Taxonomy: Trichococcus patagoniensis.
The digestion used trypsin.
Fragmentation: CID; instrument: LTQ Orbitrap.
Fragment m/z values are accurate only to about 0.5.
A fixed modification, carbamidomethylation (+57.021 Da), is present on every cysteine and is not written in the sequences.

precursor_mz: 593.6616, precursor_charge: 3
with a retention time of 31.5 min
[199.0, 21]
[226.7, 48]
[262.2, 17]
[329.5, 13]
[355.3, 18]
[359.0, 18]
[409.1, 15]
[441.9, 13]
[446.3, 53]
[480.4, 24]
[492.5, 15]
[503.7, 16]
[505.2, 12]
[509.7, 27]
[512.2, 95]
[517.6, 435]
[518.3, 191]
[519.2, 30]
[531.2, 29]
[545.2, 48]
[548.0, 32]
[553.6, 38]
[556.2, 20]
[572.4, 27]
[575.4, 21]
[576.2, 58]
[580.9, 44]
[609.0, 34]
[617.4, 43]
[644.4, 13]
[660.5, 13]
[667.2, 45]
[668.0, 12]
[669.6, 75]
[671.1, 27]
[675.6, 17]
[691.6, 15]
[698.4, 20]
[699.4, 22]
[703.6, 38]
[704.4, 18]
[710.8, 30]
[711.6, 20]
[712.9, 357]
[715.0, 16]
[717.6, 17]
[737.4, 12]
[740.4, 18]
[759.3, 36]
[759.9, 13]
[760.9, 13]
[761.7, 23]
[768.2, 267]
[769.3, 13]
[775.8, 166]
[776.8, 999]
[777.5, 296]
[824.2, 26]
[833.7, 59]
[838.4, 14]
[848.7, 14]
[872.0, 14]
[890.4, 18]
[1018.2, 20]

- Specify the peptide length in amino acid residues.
  16 residues.

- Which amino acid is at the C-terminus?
  It is arginine (R).

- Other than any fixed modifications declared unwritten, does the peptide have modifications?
  None.

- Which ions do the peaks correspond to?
  776.8: y14++
712.9: y13++
768.2: y14-H2O++ or y14-NH3++
512.2: y14-H2O+++
669.6: y12++
833.7: y15++
446.3: y4
545.2: y5
667.2: b12++
710.8: b13++
531.2: y10++
509.7: b9++

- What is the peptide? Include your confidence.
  {"LLQSFETAKSEVSAIR": "99%"}

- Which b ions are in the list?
  b9, b12 and b13.

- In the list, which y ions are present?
  y4, y5, y10, y12, y13, y14 and y15.

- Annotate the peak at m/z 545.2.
  The peak at m/z 545.2 comes from y5, that is, the last 5 residues (VSAIR), charge 1+.

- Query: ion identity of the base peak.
  What appears at m/z 776.8 is y14++, namely the last 14 residues (QSFETAKSEVSAIR), charge 2+.